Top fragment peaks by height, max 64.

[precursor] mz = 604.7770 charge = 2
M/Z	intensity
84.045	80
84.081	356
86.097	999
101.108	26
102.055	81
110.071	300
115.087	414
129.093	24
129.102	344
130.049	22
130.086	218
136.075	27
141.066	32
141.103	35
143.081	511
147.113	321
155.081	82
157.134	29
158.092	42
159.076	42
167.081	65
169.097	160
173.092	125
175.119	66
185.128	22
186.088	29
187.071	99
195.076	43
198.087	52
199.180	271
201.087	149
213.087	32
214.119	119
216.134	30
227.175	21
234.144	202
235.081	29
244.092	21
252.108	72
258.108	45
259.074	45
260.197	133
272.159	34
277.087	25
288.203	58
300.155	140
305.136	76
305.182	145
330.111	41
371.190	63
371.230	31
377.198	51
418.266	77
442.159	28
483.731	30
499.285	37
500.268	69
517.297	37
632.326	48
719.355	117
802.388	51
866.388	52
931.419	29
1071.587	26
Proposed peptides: {"AAAEM[+15.9949]SDQELK": "secure"}
Calculated monoisotopic mass: 1207.5391 Da
Error: +0.3 ppm
Matched intensity: 64%
Bonds covered: 8 of 10
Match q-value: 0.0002
Protein's organism: Priestia megaterium
Neutral mass: 1207.539 Da
Peak labels:
147.113  y1
260.197  y2
517.297  y4
632.326  y5
719.355  y6
866.388  y7
143.081  b2
214.119  b3
129.102  y1-H2O
130.086  y1-NH3
371.230  y3-H2O
499.285  y4-H2O
500.268  y4-NH3
802.388  y7-CH4SO
115.087  a2
173.092  AE-CO internal
201.087  AE internal
244.092  DQ internal
258.108  QE internal
259.074  EM[+15.9949]-H2O internal
277.087  EM[+15.9949] internal
371.190  QEL internal
84.045  imm(E-H2O)
84.081  imm(K-NH3)
86.097  imm(L/I)
101.108  imm(K)
102.055  imm(E)

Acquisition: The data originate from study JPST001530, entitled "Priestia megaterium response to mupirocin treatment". The sample analysed here came from Priestia megaterium NBRC 15308 = ATCC 14581. Conditions of this sample: strain: NBRC 15308 (ATCC 14581). Digestion: trypsin. Spectra from Q Exactive.